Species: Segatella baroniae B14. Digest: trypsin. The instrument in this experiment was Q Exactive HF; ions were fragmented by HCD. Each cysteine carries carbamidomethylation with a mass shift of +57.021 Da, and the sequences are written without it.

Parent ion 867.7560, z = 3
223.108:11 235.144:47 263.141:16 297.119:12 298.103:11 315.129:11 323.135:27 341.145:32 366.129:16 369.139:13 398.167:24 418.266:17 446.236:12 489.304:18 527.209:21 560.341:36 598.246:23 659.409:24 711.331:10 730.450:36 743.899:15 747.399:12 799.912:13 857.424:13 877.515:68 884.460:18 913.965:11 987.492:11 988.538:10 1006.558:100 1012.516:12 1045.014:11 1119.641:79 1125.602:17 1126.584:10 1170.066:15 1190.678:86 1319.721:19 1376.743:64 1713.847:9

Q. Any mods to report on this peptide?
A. Nope.

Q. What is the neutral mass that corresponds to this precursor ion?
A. With 1.00728 as the proton mass, (m/z − 1.00728) × 3 = 2600.246 Da.

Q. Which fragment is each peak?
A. y4 at 446.236, y7 at 747.399, y8 at 884.460, y9 at 1012.516, y10 at 1125.602, y15 2+ at 799.912, y16 at 1713.847, y16 2+ at 857.424, y17 2+ at 913.965, y18 2+ at 987.492, y19 2+ at 1045.014, y21 2+ at 1170.066, b2 at 263.141, a2 at 235.144, internal SYD at 366.129

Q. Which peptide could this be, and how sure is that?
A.
1. YVSYDFLDGTSEVLQHTSIANNK (99%)
Looks chimeric with: ETQGEALEFAVAASALK (2+), giving y4 at 418.266, y5 at 489.304, y6 at 560.341, y7 at 659.409, y8 at 730.450, y9 at 877.515, y10 at 1006.558, y11 at 1119.641, y12 at 1190.678, y13 at 1319.721, y14 at 1376.743